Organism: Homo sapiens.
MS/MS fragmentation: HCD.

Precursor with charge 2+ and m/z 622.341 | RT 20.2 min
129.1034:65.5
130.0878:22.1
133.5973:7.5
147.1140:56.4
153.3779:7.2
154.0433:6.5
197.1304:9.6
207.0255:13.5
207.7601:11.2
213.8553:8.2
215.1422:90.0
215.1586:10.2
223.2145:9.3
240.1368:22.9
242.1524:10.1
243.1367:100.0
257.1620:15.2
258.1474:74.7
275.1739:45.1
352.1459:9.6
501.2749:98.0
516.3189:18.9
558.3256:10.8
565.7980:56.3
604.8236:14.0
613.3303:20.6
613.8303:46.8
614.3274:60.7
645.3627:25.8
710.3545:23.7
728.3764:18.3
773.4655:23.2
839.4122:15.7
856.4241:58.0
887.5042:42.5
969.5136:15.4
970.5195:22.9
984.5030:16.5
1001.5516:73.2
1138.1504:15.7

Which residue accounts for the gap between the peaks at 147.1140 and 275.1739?
Taking the difference yields 128.0599, in agreement with glutamine (Q), residue mass 128.0586.

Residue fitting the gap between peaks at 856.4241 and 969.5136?
Gap 113.0895: leucine or isoleucine (L/I), residue mass 113.0841.

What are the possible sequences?
LENNKEQIQK, 0.99

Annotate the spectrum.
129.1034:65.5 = y1-H2O
130.0878:22.1 = y1-NH3
133.5973:7.5 = ?
147.1140:56.4 = y1
153.3779:7.2 = ?
154.0433:6.5 = ?
197.1304:9.6 = ?
207.0255:13.5 = ?
207.7601:11.2 = ?
213.8553:8.2 = ?
215.1422:90.0 = a2
215.1586:10.2 = ?
223.2145:9.3 = ?
240.1368:22.9 = ?
242.1524:10.1 = QI internal
243.1367:100.0 = b2
257.1620:15.2 = y2-H2O
258.1474:74.7 = y2-NH3
275.1739:45.1 = y2
352.1459:9.6 = ?
501.2749:98.0 = y8++
516.3189:18.9 = y4
558.3256:10.8 = ?
565.7980:56.3 = y9++
604.8236:14.0 = ?
613.3303:20.6 = parent-H2O++
613.8303:46.8 = parent-NH3++
614.3274:60.7 = parent-NH3++ isotope
645.3627:25.8 = y5
710.3545:23.7 = b6-H2O
728.3764:18.3 = ?
773.4655:23.2 = y6
839.4122:15.7 = ?
856.4241:58.0 = b7
887.5042:42.5 = y7
969.5136:15.4 = b8
970.5195:22.9 = ?
984.5030:16.5 = ?
1001.5516:73.2 = y8
1138.1504:15.7 = ?

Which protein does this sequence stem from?
Prefoldin subunit 2 (PFDN2, Q9UHV9), residues 90 to 99.

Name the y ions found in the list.
y1, y2, y4, y5, y6, y7, y8 and y9.

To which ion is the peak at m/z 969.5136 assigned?
m/z 969.5136 is due to b8, that is, the first 8 residues (LENNKEQI), charge 1+.

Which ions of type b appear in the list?
b2, b7 and b8.